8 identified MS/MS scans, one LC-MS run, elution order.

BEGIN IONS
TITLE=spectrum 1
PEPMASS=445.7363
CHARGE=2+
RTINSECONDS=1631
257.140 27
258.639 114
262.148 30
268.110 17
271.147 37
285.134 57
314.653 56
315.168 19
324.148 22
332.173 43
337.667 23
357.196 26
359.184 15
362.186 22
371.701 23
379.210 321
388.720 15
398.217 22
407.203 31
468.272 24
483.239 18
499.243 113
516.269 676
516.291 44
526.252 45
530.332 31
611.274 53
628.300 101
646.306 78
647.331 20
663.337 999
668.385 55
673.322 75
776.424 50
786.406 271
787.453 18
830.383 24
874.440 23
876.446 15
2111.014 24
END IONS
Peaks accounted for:
m/z 257.14: internal-FH-CO
m/z 258.64: y4^2
m/z 285.13: internal-FH
m/z 332.17: y5^2
m/z 357.20: b3-H2O
m/z 362.19: y3-NH3
m/z 379.21: y3
m/z 388.72: y6^2
m/z 398.22: internal-LFH
m/z 499.24: y4-NH3
m/z 516.27: y4
m/z 646.31: y5-NH3
m/z 663.34: y5
m/z 776.42: y6
Candidate peptides:
#1 NLFHGFR | 85%
Modifications: none
Measured neutral mass: 889.458 Da

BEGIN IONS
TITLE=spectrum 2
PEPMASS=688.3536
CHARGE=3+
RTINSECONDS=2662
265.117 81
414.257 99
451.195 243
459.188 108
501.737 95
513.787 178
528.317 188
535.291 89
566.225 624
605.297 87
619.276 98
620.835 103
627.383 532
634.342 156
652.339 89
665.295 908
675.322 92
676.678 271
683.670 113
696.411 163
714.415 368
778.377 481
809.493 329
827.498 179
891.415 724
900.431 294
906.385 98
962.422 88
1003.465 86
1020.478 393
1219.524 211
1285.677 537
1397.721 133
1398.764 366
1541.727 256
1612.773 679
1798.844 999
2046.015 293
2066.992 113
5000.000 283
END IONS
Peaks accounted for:
m/z 414.26: b8^2
m/z 451.20: y4
m/z 459.19: internal-SEQN
m/z 501.74: y9-H2O^2
m/z 528.32: b5
m/z 566.23: y5
m/z 627.38: b6
m/z 634.34: b12-H2O^2
m/z 665.30: y6
m/z 675.32: y12^2
m/z 696.41: b7-H2O
m/z 714.42: b7
m/z 778.38: y7
m/z 809.49: b8-H2O
m/z 827.50: b8
m/z 1020.48: y9
m/z 1219.52: y11-NH3
m/z 1285.68: b12
m/z 1398.76: b13
Candidate peptides:
#1 QTGKLVSLSEQNLVDC[+57.0215]SGK | 98%
Modifications: carbamidomethylation on C16
Measured neutral mass: 2062.039 Da

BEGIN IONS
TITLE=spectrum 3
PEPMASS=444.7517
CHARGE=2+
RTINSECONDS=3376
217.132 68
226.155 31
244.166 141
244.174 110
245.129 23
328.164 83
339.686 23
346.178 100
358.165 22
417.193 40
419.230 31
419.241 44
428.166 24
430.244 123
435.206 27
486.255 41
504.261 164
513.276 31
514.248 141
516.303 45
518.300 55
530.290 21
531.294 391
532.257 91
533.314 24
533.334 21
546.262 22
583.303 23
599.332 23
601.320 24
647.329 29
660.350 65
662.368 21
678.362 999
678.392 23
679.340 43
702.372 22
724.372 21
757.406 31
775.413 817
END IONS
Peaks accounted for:
m/z 217.13: internal-PF-CO
m/z 226.16: y2-H2O
m/z 244.17: y2
m/z 245.13: internal-PF
m/z 328.16: internal-PFT-H2O
m/z 339.69: y5^2
m/z 346.18: internal-PFT
m/z 417.19: internal-FTW-H2O
m/z 430.24: y3
m/z 435.21: internal-FTW
m/z 513.28: y4-H2O
m/z 531.29: y4
m/z 532.26: internal-PFTW
m/z 660.35: y5-H2O
m/z 678.36: y5
m/z 757.41: y6-H2O
m/z 775.41: y6
Candidate peptides:
#1 LPFTWPK | 95%
Modifications: none
Measured neutral mass: 887.489 Da

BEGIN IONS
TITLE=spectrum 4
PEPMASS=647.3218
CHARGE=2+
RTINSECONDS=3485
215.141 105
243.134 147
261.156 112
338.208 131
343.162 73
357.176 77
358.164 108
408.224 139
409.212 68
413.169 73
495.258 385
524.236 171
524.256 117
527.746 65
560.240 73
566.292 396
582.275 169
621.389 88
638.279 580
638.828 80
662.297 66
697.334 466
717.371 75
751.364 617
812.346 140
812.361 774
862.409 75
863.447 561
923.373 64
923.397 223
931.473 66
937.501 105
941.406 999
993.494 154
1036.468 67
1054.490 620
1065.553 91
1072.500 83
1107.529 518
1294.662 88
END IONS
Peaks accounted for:
m/z 343.16: internal-VNE
m/z 357.18: internal-NEL
m/z 409.21: y3
m/z 413.17: b4-NH3
m/z 524.24: y4
m/z 638.28: y5
m/z 751.36: y6
m/z 993.49: y8
m/z 1107.53: y9
Candidate peptides:
#1 SVNELINDFDK | 98%
Modifications: none
Measured neutral mass: 1292.629 Da

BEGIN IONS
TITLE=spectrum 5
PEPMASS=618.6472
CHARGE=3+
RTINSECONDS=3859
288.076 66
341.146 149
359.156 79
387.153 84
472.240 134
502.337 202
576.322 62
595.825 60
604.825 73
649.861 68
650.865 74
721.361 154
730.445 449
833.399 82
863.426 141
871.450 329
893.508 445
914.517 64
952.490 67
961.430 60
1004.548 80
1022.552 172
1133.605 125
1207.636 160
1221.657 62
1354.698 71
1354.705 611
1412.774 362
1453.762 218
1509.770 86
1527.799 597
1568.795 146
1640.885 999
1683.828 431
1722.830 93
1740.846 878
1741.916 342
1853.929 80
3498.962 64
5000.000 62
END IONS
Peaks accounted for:
m/z 387.15: internal-GDDV
m/z 502.34: y4
m/z 833.40: y14-H2O^2
m/z 1004.55: y8-H2O
m/z 1022.55: y8
m/z 1207.64: y10
m/z 1354.70: y11
m/z 1453.76: y12
m/z 1568.80: y13
m/z 1683.83: y14
m/z 1722.83: y15-H2O
m/z 1740.85: y15
m/z 1853.93: p
Candidate peptides:
#1 LGDDVFGQDYLENLKK | 99%
Modifications: none
Measured neutral mass: 1852.920 Da
Another precursor seems to contribute: LTLDNLDRPQLVGLC[+57.0215]K, charge 3, m/z 619.01; its peaks: y5 576.32, y8 914.52, y12 1412.77, y13 1527.80, y14 1640.89

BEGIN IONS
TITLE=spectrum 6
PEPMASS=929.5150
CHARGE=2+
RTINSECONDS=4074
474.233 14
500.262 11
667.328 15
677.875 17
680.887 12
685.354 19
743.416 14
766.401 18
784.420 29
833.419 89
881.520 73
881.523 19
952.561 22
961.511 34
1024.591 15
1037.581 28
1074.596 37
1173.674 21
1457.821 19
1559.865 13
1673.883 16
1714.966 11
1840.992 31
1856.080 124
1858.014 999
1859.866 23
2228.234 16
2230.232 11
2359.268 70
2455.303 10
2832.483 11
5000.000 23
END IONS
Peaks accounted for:
m/z 500.26: b5
m/z 667.33: b7-H2O
m/z 685.35: b7
m/z 766.40: b8-H2O
m/z 784.42: b8
m/z 833.42: y7
m/z 961.51: y8
m/z 1074.60: y9
m/z 1173.67: y10
m/z 1457.82: y13
m/z 1673.88: y15
m/z 1858.01: p
Candidate peptides:
#1 LADTVNAVLKPMETLSR | 90%
Modifications: none
Measured neutral mass: 1857.015 Da

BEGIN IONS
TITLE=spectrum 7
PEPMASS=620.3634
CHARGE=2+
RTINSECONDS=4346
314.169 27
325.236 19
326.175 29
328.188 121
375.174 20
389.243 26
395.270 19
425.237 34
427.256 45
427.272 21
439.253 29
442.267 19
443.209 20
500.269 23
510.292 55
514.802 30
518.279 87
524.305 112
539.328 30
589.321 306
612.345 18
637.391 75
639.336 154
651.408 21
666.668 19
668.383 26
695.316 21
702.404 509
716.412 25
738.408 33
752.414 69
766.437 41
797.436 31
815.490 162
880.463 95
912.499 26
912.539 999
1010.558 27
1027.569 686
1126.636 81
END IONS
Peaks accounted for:
m/z 328.19: b3
m/z 389.24: y3
m/z 425.24: b4
m/z 427.26: internal-VLVD
m/z 524.31: b5
m/z 637.39: b6
m/z 716.41: y6
m/z 815.49: y7
m/z 912.54: y8
m/z 1010.56: y9-NH3
m/z 1027.57: y9
m/z 1126.64: y10
Candidate peptides:
#1 IVDPVLVDIEK | 98%
Modifications: none
Protein: glucose-6-phosphate dehydrogenase (NADP(+)) (XAT740_LOCUS9008, A0A814B1K5)
Measured neutral mass: 1238.712 Da

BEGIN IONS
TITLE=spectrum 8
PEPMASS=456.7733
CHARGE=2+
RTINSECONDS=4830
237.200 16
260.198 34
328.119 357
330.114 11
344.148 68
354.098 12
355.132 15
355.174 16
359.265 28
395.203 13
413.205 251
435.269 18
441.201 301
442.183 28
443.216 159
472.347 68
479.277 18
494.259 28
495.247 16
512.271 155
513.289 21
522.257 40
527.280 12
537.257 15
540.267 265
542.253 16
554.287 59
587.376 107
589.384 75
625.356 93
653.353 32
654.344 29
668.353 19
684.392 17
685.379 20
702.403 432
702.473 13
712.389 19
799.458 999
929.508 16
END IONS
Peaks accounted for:
m/z 260.20: y2
m/z 344.15: internal-DDL
m/z 359.27: y3
m/z 413.21: a4
m/z 441.20: b4
m/z 443.22: internal-DDLV
m/z 472.35: y4
m/z 540.27: internal-PDDLV
m/z 554.29: b5
m/z 587.38: y5
m/z 625.36: a6
m/z 653.35: b6
m/z 684.39: y6-H2O
m/z 685.38: y6-NH3
m/z 702.40: y6
m/z 799.46: y7
Candidate peptides:
#1 LPDDLVLK | 95%
Modifications: none
Measured neutral mass: 911.532 Da

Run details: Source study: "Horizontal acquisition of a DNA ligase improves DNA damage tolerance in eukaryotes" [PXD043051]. The specimen is from Adineta vaga. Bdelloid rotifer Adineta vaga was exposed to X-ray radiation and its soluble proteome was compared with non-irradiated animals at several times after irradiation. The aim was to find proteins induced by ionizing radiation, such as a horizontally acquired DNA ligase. Experimental condition: material: whole animal soluble protein extract. The peptides come from proteins digested with trypsin. Spectra from timsTOF Pro.